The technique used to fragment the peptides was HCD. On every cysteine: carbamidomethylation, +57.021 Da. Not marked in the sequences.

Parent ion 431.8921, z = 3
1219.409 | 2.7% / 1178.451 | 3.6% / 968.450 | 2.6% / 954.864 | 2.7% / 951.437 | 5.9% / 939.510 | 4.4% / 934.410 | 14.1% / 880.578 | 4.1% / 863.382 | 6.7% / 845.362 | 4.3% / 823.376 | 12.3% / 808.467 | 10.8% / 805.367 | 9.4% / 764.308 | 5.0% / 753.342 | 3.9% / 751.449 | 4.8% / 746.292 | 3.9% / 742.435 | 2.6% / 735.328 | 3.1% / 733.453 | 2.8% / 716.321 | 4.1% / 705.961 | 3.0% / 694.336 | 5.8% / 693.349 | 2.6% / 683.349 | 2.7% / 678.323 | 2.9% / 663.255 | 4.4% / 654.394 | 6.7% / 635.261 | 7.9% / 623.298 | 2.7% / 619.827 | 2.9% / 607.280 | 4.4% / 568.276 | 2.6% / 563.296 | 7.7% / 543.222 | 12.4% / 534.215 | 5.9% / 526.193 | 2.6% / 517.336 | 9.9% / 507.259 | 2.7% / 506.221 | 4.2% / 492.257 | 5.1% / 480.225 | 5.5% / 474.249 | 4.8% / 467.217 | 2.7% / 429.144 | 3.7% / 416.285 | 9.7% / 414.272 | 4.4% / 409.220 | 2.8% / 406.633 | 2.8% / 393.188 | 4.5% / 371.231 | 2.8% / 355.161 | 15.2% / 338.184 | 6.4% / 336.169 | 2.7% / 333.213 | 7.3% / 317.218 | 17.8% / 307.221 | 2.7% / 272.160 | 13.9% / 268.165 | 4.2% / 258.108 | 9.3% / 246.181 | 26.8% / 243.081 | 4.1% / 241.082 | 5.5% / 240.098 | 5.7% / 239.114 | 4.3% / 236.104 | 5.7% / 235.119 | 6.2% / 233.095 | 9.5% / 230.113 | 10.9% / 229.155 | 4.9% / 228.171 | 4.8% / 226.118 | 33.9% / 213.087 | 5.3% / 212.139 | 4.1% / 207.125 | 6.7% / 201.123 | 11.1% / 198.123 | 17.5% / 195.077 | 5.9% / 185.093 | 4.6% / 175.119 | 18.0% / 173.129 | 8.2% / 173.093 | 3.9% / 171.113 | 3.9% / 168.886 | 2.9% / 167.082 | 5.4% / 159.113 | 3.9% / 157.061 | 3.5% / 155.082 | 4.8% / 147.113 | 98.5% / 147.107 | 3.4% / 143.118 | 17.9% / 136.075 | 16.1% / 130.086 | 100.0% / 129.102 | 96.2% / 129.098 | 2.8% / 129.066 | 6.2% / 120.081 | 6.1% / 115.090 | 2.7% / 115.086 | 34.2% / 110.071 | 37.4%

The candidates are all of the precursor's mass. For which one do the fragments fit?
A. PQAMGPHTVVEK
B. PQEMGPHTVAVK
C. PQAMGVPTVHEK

Option B, PQEMGPHTVAVK. For the b and y ions, the match counts are 2 for A, 13 for B and 2 for C.

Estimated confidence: 99%
Annotated peaks: immonium H 110.071; y1-H2O 129.102; y1-NH3 130.086; internal VA-CO 143.118; y1 147.113; internal GP 155.082; y3²⁺ 159.113; internal VA 171.113; internal TV-CO 173.129; a2 198.123; internal TV 201.123; internal PH-CO 207.125; b2 226.118; y2-H2O 228.171; y2-NH3 229.155; internal QE-CO 230.113; internal PH 235.119; internal HT 239.114; internal QE-H2O 240.098; y2 246.181; internal QE 258.108; internal TVA 272.160; y3 317.218; internal PHT 336.169; internal HTV 338.184; b3 355.161; internal TVAV 371.231; internal GPHT 393.188; internal HTVA 409.220; y4 416.285; b9-H2O²⁺ 480.225; y5 517.336; b5-NH3 526.193; b5 543.222; y6 654.394; y7 751.449; y8 808.467; y9 939.510